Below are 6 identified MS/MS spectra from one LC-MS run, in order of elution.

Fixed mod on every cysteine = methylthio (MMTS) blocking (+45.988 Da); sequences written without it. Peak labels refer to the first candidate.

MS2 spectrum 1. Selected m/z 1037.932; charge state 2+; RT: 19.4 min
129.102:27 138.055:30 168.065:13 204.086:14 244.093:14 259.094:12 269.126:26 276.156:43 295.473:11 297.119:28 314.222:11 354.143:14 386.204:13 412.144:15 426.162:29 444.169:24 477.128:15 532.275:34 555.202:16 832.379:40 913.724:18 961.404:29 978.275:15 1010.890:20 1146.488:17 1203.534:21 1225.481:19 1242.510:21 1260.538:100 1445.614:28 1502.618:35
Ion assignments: 276.156 = y2; 532.275 = y5; 832.379 = y9; 961.404 = y10; 1146.488 = y13; 1203.534 = y14; 1260.538 = y15; 1445.614 = y18; 1502.618 = y19; 244.093 = b3; 444.169 = b5; 386.204 = y3-H2O; 1242.510 = y15-H2O; 297.119 = b4-H2O; 426.162 = b5-H2O; 555.202 = b6-H2O; 1225.481 = b16-H2O; 259.094 = int(EE)
Candidate: EGGAEEGGGAGGGGAEGGGEGAQKE, probability 0.90

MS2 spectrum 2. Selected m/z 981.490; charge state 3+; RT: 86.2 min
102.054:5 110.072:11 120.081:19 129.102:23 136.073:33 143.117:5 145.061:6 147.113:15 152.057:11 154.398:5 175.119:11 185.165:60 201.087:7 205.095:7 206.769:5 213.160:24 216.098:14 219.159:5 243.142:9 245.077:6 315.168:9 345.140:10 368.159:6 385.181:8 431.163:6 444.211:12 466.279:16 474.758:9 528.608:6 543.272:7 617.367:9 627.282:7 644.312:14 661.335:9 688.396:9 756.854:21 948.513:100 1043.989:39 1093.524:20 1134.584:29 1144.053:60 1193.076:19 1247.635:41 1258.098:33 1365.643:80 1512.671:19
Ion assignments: 147.113 = y1; 617.367 = y7; 688.396 = y8; 948.513 = y10; 474.758 = y10^2; 1134.584 = y11; 1043.989 = y20^2; 1093.524 = y21^2; 1144.053 = y22^2; 1258.098 = y24^2; 1365.643 = y27^2; 213.160 = b2; 129.102 = y1-H2O; 185.165 = a2; 145.061 = int(SG); 201.087 = int(AE); 216.098 = int(SGA); 243.142 = int(GGK); 345.140 = int(SGAE); 102.054 = E immonium; 110.072 = H immonium
Candidate: VLSGAEVTVGHEEEEGGKWPYAGTAGAIK, probability 0.90

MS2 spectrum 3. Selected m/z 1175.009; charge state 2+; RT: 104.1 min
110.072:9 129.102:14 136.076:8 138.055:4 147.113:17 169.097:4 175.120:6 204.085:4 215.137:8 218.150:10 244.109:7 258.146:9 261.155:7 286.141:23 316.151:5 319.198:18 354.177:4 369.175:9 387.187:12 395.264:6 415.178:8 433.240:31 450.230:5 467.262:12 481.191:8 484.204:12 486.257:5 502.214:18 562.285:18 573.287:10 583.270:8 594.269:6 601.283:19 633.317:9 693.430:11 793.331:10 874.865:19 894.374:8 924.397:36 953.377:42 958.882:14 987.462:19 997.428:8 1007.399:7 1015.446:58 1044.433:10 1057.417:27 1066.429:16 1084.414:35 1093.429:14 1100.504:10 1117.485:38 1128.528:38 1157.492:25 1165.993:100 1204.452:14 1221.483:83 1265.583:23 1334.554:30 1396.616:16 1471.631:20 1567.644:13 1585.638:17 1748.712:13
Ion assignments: 147.113 = y1; 218.150 = y2; 319.198 = y3; 433.240 = y4; 562.285 = y5; 633.317 = y6; 953.377 = y9; 1084.414 = y10; 1221.483 = y11; 1334.554 = y12; 1471.631 = y13; 1585.638 = y14; 793.331 = y14^2; 1748.712 = y15; 874.865 = y15^2; 924.397 = y16^2; 1117.485 = y20^2; 286.141 = b3; 387.187 = b4; 502.214 = b5; 601.283 = b6; 1015.446 = b9; 1128.528 = b10; 1265.583 = b11; 1396.616 = b12; 894.374 = b16^2; 958.882 = b17^2; 1066.429 = b19^2; 129.102 = y1-H2O; 1204.452 = y11-NH3; 1567.644 = y14-H2O; 369.175 = b4-H2O; 484.204 = b5-H2O; 583.270 = b6-H2O; 997.428 = b9-H2O; 1007.399 = b18-NH3^2; 1057.417 = b19-H2O^2; 1093.429 = b20-NH3^2; 258.146 = a3; 573.287 = a6; 1165.993 = prec-H2O^2; 215.137 = int(LT); 316.151 = int(TDV); 110.072 = H immonium; 136.076 = Y immonium
Candidate: DGLTDVYNHIHMGNCAENTAK, probability 0.99

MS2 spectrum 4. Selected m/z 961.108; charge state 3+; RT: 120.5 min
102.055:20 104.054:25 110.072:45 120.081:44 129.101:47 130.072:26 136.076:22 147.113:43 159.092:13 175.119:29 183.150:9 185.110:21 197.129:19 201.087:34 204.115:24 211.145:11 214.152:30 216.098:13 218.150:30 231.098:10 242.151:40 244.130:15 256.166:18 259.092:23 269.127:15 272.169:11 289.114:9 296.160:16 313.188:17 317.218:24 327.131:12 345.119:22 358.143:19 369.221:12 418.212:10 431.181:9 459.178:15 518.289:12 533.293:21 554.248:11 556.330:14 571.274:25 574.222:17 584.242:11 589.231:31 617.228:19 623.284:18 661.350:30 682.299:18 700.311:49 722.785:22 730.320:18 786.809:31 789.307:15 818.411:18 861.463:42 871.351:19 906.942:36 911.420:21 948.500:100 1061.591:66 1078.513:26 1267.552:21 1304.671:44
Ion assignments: 147.113 = y1; 218.150 = y2; 317.218 = y3; 533.293 = y5; 661.350 = y6; 861.463 = y8; 948.500 = y9; 1061.591 = y10; 242.151 = b2; 313.188 = b3; 571.274 = b5; 700.311 = b6; 129.101 = y1-H2O; 296.160 = b3-NH3; 554.248 = b5-NH3; 682.299 = b6-H2O; 214.152 = a2; 289.114 = int(SSN); 358.143 = int(EPM); 574.222 = int(PMETD); 102.055 = E immonium; 104.054 = M immonium
Candidate: QLAEEEPMETDQSSNMLSSIQSEVAK, probability 0.90

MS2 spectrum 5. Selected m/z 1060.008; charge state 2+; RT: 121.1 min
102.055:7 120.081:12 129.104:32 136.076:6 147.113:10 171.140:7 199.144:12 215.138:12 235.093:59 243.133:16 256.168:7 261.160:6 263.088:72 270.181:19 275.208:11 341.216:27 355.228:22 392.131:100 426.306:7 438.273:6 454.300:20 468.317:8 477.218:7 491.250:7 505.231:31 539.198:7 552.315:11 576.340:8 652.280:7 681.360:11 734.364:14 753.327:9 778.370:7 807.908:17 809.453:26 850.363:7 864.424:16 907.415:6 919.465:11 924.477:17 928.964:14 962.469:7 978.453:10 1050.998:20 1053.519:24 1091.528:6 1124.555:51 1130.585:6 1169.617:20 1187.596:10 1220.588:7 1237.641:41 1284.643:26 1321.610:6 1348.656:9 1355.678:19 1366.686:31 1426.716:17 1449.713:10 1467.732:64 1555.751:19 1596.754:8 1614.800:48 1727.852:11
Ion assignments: 147.113 = y1; 275.208 = y2; 438.273 = y3; 552.315 = y4; 681.360 = y5; 809.453 = y6; 924.477 = y7; 1053.519 = y8; 1124.555 = y9; 1237.641 = y10; 1366.686 = y11; 1467.732 = y12; 734.364 = y12^2; 1614.800 = y13; 807.908 = y13^2; 928.964 = y15^2; 263.088 = b2; 392.131 = b3; 652.280 = b5; 753.327 = b6; 1348.656 = y11-H2O; 1449.713 = y12-H2O; 978.453 = b16-NH3^2; 235.093 = a2; 1050.998 = prec-H2O^2; 215.138 = int(LE-CO); 243.133 = int(LE); 261.160 = int(LF); 491.250 = int(ELFT); 102.055 = E immonium; 120.081 = F immonium; 136.076 = Y immonium
Candidate: CLELFTELAEDKENYKK, probability 0.99

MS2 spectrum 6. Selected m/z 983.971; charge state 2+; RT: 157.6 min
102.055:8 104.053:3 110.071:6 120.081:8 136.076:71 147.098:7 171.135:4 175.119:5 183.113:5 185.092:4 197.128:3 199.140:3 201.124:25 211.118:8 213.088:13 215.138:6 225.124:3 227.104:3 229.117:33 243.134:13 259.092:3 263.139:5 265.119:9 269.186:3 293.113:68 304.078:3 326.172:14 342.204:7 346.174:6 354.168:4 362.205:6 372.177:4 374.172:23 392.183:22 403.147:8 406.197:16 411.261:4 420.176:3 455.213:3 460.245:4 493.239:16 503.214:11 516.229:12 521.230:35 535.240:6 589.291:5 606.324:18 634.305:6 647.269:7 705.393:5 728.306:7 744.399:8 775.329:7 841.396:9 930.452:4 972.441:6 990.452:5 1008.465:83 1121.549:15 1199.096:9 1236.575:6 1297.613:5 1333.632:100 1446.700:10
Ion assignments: 362.205 = y3; 493.239 = y4; 606.324 = y5; 705.393 = y6; 1008.465 = y9; 1121.549 = y10; 1236.575 = y11; 1333.632 = y12; 1446.700 = y13; 229.117 = b2; 392.183 = b3; 521.230 = b4; 634.305 = b5; 589.291 = y5-NH3; 990.452 = y9-H2O; 374.172 = b3-H2O; 503.214 = b4-H2O; 102.055 = a1; 201.124 = a2; 185.092 = int(PD-CO); 213.088 = int(PD); 215.138 = int(EL-CO); 225.124 = int(EL-H2O); 243.134 = int(EL); 263.139 = int(VY); 265.119 = int(YE-CO); 293.113 = int(YE); 304.078 = int(PGC); 326.172 = int(LPD); 403.147 = int(PGCV); 406.197 = int(YEL); 455.213 = int(ELPD); 516.229 = int(PGCVL); 647.269 = int(PGCVLM); 104.053 = M immonium; 136.076 = Y immonium
Candidate: EVYELPDIPGCVLMQSK, probability 0.99

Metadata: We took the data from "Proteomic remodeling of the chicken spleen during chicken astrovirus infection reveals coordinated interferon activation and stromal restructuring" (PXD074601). The biological material was derived from Gallus gallus. The protein sample was treated with trypsin for digestion. Spectrometer: Q Exactive.